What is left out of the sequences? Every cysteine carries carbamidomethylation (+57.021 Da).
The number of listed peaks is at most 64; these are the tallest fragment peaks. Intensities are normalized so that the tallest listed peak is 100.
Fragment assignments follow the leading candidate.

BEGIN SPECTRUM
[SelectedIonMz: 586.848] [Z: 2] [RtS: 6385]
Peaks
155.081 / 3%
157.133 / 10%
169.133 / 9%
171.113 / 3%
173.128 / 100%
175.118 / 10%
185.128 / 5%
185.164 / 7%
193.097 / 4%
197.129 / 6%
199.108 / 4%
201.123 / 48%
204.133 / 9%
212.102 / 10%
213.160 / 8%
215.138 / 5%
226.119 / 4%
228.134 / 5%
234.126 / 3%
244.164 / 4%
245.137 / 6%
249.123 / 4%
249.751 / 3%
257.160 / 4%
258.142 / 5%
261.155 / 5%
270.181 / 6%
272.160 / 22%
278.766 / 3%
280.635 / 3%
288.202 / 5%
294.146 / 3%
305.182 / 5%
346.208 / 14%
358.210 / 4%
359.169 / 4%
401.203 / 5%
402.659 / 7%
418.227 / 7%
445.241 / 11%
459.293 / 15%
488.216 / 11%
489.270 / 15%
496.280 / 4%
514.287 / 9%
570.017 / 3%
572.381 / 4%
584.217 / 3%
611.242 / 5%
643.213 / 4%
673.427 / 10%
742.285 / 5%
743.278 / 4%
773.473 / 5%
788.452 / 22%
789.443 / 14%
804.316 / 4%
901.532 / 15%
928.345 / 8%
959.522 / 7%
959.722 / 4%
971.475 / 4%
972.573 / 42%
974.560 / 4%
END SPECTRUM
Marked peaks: [(346.208, "y3"), (459.293, "y4"), (572.381, "y5"), (673.427, "y6"), (788.452, "y7"), (901.532, "y8"), (972.573, "y9"), (201.123, "b2"), (272.160, "b3"), (257.160, "y2-18"), (258.142, "y2-17"), (173.128, "a2"), (244.164, "a3"), (157.133, "internal AI-28"), (171.113, "internal VA"), (185.128, "internal AI"), (197.129, "internal TI-18"), (215.138, "internal TI"), (401.203, "internal AIDT")]
Sequence: TVAIDTILAQK
ID confidence: high
Close rivals: n/a
Modifications: none
Share of listed intensity explained: 56%
Cleavages seen: 7 of 10
Protein: ATP synthase subunit alpha (atpA, O66907)
Residues: 178-188
Protein's organism: Aquifex aeolicus
Specificity: one end was not made by the enzyme
Order not fixed by the main ion series: T1-V2, A9-K11

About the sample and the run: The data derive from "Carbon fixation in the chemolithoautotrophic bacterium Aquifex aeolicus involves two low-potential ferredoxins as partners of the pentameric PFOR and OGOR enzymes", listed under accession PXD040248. This sample is of Aquifex aeolicus origin. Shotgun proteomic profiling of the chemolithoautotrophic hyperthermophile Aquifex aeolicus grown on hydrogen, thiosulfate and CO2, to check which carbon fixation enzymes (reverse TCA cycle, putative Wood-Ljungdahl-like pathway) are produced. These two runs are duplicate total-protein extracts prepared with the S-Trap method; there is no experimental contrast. Protein cleavage by trypsin. How were the spectra acquired? On Q Exactive, using HCD.